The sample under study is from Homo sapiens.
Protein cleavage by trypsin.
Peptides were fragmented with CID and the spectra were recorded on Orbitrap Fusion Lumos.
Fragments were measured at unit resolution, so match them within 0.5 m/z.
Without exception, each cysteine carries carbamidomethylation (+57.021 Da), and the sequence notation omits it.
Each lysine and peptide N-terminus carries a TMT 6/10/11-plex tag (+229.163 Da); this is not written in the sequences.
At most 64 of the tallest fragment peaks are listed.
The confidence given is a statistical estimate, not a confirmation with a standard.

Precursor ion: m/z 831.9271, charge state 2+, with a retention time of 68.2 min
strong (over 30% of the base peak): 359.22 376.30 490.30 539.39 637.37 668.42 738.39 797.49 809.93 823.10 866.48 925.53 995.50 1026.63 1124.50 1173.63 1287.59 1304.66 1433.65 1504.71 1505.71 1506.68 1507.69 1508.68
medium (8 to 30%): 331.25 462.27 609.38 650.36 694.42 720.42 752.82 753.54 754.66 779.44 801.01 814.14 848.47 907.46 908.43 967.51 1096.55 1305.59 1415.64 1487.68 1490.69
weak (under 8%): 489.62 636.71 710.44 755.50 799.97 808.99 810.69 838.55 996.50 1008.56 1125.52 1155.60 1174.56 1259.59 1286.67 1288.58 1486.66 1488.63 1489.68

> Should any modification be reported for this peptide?
Modifications to report: none.

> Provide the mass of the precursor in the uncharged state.
Result 1661.840 Da; calc: (m/z − 1.00728) × 2.

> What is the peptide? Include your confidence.
EMFTQEEYK
Match probability: 99%
Competing matches: none

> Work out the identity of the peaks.
331.25,a1
359.22,b1
376.30,y1
462.27,a2
490.30,b2
539.39,y2
609.38,a3
637.37,b3
650.36,y3-H2O
668.42,y3
710.44,a4
720.42,b4-H2O
738.39,b4
779.44,y4-H2O
797.49,y4
823.10,parent-H2O++
838.55,a5
848.47,b5-H2O
866.48,b5
907.46,y5-H2O
908.43,y5-NH3
925.53,y5
967.51,a6
995.50,b6
996.50,b6 isotope
1008.56,y6-H2O
1026.63,y6
1096.55,a7
1124.50,b7
1125.52,b7 isotope
1155.60,y7-H2O
1173.63,y7
1174.56,y7 isotope
1259.59,a8
1286.67,y8-H2O
1287.59,b8
1288.58,b8 isotope
1304.66,y8
1305.59,y8 isotope

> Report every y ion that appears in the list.
y1, y2, y3, y4, y5, y6, y7 and y8.

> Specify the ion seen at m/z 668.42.
m/z 668.42 is y3: the last 3 residues (EYK), charge 1+.

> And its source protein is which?
UPF0489 protein C5orf22 (C5orf22, Q49AR2), residues 265 to 273.